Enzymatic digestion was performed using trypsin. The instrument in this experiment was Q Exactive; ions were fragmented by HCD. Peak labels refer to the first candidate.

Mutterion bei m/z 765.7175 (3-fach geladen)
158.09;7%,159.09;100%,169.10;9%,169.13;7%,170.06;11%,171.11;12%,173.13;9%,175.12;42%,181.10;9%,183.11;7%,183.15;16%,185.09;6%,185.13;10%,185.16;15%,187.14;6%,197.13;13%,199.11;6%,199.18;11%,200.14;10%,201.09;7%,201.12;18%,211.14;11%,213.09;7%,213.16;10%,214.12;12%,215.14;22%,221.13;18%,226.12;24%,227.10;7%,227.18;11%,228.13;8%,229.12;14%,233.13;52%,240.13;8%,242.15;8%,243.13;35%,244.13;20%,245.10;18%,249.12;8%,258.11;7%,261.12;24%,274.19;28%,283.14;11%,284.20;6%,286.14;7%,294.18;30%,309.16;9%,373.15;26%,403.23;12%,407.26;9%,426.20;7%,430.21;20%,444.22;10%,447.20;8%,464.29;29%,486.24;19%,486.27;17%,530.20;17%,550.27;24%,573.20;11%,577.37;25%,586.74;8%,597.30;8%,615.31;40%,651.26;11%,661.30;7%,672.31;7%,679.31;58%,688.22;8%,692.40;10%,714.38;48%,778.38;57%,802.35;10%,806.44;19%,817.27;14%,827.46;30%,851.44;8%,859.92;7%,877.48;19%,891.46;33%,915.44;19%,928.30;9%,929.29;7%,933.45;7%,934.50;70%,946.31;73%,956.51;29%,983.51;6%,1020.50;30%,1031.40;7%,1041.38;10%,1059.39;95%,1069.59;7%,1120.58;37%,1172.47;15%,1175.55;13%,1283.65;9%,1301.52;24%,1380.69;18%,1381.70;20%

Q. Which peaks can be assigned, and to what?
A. immonium W (159.09) | y9 (934.50) | y10 (1120.58) | y2 (294.18) | y4 (464.29) | internal PM[+15.9949]Q (373.15) | y5 (577.37) | b2-H2O (226.12) | b3 (430.21) | b2 (244.13) | y12 M+1 (1381.70) | b7 (915.44) | internal PM[+15.9949]QL (486.24) | y8 (877.48) | y7 (806.44) | y12 (1380.69) | b9 (1175.55) | b6 (802.35) | y6 (692.40) | y3 (407.26) | y11 (1283.65) | b7-CH4SO (851.44) | internal PYW (447.20) | b10-H2O²⁺ (672.31) | internal DLG (286.14) | b2-NH3 (227.10) | internal LGL (284.20)

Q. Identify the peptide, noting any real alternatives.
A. DKWPM[+15.9949]QLPYWGANDLGLFK
Confidence: 0.99

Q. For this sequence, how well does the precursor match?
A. Calculated m/z: 765.7137; error: +4.9 ppm.

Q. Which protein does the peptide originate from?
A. Membrane protein (VSAL_I0101, B6EP60), residues 244 to 262.